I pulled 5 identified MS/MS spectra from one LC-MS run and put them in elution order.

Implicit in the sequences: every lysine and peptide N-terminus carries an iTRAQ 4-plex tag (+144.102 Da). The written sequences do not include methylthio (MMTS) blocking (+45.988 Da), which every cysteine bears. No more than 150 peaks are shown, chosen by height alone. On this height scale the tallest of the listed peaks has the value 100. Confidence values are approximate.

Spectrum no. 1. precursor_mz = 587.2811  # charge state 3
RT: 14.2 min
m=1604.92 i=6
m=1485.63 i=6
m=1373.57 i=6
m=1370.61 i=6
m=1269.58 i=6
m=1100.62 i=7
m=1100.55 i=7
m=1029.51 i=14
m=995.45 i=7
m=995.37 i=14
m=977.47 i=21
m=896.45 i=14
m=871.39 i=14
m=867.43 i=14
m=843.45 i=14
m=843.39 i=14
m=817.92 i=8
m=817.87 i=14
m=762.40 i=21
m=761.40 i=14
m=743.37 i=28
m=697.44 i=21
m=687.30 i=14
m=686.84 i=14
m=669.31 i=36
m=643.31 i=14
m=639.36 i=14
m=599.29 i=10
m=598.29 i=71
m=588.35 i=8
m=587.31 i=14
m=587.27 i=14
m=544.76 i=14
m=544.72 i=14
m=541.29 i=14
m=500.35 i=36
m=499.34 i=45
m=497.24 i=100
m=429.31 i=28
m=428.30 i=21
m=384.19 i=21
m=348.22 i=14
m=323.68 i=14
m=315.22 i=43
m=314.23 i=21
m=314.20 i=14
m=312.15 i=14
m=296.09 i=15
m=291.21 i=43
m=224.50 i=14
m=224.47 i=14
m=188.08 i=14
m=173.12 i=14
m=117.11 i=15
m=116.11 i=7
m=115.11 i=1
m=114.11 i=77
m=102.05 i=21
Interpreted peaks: 291.21 (y1 +K), 497.24 (y3 +CG), 598.29 (y4 +T), 669.31 (y5 +A), 315.22 (b2 +GI), 428.30 (b3 +L), 499.34 (b4 +A), 761.40 (b6 +M[+15.9949]D), 977.47 (b8 +ES), 743.37 (b6-18), 102.05 (imm E), 114.11 (tag reporter), 115.11 (tag reporter), 116.11 (tag reporter), 117.11 (tag reporter), 599.29 (y4 M+1)
Call: GILAM[+15.9949]DESNATCGK 99%
Precursor error: +1.2 ppm

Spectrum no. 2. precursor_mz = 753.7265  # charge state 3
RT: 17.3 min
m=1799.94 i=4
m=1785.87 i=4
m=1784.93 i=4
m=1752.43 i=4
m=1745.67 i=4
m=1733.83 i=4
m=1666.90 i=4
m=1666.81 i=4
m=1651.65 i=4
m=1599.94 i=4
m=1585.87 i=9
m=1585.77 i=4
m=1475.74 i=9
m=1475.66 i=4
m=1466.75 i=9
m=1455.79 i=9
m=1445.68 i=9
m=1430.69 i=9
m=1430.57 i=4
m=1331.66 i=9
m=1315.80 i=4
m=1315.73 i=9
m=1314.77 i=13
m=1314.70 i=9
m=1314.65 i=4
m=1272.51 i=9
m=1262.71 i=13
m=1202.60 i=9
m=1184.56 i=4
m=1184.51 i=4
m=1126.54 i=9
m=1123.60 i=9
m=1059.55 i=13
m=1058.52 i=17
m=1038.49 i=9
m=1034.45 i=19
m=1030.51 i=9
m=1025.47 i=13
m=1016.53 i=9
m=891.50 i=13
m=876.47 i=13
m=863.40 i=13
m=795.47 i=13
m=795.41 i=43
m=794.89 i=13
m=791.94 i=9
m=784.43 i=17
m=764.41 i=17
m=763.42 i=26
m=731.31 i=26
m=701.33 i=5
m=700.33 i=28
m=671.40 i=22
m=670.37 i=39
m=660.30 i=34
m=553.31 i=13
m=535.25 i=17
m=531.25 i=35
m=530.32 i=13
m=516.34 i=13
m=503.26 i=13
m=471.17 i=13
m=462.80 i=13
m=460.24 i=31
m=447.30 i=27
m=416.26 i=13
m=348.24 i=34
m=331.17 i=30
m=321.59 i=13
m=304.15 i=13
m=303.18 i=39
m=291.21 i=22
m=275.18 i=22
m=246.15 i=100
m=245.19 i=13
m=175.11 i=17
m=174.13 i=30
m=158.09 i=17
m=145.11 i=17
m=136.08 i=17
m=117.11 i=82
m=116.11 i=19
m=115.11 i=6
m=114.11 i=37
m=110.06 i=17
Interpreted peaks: 246.15 (y2 +AR), 670.37 (y6), 784.43 (y7 +N), 1314.70 (y10 +EKE), 331.17 (b2 +GE), 531.25 (b4 +EA), 660.30 (b5 +E), 1475.74 (b11), 795.41 (b12^2 +N), 1799.94 (b14 +PL), 158.09 (y1-17), 791.94 (y13-17^2), 174.13 (a1), 303.18 (a2), 145.11 (tag ion), 114.11 (tag reporter), 115.11 (tag reporter), 116.11 (tag reporter), 117.11 (tag reporter)
Call: GEEAEATIEKENPLVDAR 90%
Precursor error: -2.5 ppm

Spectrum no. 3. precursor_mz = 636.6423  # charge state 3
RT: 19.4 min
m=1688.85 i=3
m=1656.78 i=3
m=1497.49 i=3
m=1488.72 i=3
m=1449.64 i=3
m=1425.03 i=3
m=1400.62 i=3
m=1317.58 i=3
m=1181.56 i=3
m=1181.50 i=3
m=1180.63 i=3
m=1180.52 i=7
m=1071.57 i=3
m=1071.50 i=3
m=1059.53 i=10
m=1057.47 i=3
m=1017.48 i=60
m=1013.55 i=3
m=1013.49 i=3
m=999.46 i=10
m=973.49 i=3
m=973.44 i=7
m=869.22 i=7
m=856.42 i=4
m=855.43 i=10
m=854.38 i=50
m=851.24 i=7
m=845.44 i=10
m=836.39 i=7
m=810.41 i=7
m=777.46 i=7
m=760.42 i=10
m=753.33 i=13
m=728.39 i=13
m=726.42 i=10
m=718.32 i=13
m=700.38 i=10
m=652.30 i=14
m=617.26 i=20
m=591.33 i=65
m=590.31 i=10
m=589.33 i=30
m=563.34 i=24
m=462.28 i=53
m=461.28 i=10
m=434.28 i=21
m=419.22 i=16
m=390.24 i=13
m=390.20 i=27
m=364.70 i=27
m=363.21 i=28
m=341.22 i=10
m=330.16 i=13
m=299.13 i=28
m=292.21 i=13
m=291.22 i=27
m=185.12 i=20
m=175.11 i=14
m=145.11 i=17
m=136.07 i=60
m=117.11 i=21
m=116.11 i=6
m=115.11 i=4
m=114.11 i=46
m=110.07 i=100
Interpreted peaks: 390.20 (y3 +TNR), 652.30 (y5 +FD), 854.38 (y7 +TT), 1017.48 (y8 +Y), 1180.52 (y9 +Y), 1317.58 (y10 +H), 363.21 (b2 +AF), 462.28 (b3 +V), 591.33 (b4 +E), 728.39 (b5 +H), 364.70 (b5^2), 836.39 (y7-18), 999.46 (y8-18), 434.28 (a3), 110.07 (imm H), 136.07 (imm Y), 145.11 (tag ion), 114.11 (tag reporter), 115.11 (tag reporter), 116.11 (tag reporter), 117.11 (tag reporter)
Call: AFVEHYYTTFDTNR 99%
Precursor error: +4.1 ppm

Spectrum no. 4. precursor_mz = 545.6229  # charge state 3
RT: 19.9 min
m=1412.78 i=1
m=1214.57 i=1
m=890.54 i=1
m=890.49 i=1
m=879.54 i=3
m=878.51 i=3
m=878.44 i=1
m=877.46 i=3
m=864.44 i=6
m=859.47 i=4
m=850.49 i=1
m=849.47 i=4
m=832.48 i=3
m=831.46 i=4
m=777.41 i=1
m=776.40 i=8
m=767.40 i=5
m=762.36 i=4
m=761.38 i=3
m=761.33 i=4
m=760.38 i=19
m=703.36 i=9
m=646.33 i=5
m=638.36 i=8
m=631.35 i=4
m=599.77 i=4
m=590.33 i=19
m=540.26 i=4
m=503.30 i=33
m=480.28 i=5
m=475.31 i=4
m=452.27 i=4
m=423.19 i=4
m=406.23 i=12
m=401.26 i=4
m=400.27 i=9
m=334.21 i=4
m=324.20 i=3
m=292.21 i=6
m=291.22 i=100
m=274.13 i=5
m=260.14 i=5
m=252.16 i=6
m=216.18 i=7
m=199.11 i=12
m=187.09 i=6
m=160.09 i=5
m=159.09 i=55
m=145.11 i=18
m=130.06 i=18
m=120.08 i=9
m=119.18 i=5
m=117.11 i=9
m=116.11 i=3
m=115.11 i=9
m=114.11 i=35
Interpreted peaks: 291.22 (y1 +K), 503.30 (y3 +PD), 252.16 (y3^2), 590.33 (y4 +S), 776.40 (y5 +W), 400.27 (b3 +VVG), 646.33 (b5 +MD), 703.36 (b6 +G), 760.38 (b7 +G), 859.47 (b8 +V), 216.18 (a1), 831.46 (a8), 159.09 (imm W), 145.11 (tag ion), 114.11 (tag reporter), 115.11 (tag reporter), 116.11 (tag reporter), 117.11 (tag reporter), 761.38 (b7 M+1), 777.41 (y5 M+1)
Call: VVGMDGGVWSPDK 99%
Precursor error: +5.6 ppm

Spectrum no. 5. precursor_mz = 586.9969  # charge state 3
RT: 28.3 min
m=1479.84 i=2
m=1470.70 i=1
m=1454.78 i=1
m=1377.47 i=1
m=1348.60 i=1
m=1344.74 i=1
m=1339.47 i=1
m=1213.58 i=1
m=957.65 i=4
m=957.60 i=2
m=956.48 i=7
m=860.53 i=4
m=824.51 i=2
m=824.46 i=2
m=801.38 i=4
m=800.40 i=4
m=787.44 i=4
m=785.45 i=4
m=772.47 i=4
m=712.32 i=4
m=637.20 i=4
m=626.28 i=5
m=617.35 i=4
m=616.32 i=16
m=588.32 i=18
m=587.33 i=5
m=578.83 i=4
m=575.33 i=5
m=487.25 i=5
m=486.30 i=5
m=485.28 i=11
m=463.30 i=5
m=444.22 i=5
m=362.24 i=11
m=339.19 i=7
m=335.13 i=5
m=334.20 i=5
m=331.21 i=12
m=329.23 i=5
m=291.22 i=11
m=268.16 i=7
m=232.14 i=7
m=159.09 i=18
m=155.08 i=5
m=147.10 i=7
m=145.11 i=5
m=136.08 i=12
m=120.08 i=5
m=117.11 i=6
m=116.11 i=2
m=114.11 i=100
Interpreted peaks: 291.22 (y1 +K), 463.30 (y3 +TA), 860.53 (y7), 232.14 (b1 +S), 331.21 (b2 +V), 485.28 (b4 +PG), 616.32 (b5 +M), 956.48 (b8 +WPG), 626.28 (internal PGMWPG), 159.09 (imm W), 114.11 (tag reporter), 116.11 (tag reporter), 117.11 (tag reporter)
Call: SVPGMWPGLVQTAK 99%
Precursor error: -3.0 ppm

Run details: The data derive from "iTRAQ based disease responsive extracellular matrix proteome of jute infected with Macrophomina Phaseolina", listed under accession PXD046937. Organism: Corchorus olitorius. ECM proteins extracted with CaCl2 buffer from seedlings, acetone washed, trypsin digested, iTRAQ 4-plex labelled, pooled, SCX fractionated into 8 fractions, nanoLC-MS/MS on TripleTOF 6600 in IDA mode. Recorded for this sample: run type: fraction series; material: seedling extracellular matrix; extract: CaCl2-extracted cell wall proteins; itraq mix: uninfected control (114), Macrophomina phaseolina infected 24 h (115), 48 h (116), 96 h (117); fraction: SCX fraction 1. Proteins were digested with trypsin. MS used: TripleTOF 6600.